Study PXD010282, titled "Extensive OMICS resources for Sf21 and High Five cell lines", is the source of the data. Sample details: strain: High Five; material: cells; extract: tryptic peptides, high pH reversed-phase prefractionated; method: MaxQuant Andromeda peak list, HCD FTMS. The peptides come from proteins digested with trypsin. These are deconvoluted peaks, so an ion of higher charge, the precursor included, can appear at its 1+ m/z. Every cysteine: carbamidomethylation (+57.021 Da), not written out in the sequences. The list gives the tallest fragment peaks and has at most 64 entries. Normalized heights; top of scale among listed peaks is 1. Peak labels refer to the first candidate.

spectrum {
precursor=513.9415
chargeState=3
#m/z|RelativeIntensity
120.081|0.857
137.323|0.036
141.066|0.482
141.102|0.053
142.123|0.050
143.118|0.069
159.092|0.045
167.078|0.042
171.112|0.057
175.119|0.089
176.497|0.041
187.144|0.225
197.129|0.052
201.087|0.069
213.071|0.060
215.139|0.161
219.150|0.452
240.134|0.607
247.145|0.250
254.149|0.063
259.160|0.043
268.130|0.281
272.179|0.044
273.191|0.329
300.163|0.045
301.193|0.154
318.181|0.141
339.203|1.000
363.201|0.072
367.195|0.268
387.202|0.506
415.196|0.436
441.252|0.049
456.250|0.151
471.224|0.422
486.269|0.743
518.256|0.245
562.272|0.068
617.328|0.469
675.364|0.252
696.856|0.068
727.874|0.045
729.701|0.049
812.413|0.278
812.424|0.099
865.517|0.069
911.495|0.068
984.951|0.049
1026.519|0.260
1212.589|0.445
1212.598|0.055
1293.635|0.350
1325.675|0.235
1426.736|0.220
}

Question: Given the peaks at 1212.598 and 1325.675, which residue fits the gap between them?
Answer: The residue mass of leucine or isoleucine (L/I) is 113.084, which matches the gap of 113.077.

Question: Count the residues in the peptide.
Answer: 12 amino acid residues.

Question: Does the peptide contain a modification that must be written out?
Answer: No, none.

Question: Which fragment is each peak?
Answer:
y1: 175.12
y4: 562.27
y5: 675.36
y6: 812.42
y7: 911.50
y7++: 456.25
y8: 1026.52
y9: 1212.60
y10: 1325.68
y11: 1426.74
b2: 215.14
b2-H2O: 197.13
a2: 187.14
imm. W: 159.09

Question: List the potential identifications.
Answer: LTLWDVHLCNLR - confident, 99%

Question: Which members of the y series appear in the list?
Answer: y1, y4, y5, y6, y7, y8, y9, y10 and y11.

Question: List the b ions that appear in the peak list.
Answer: b2.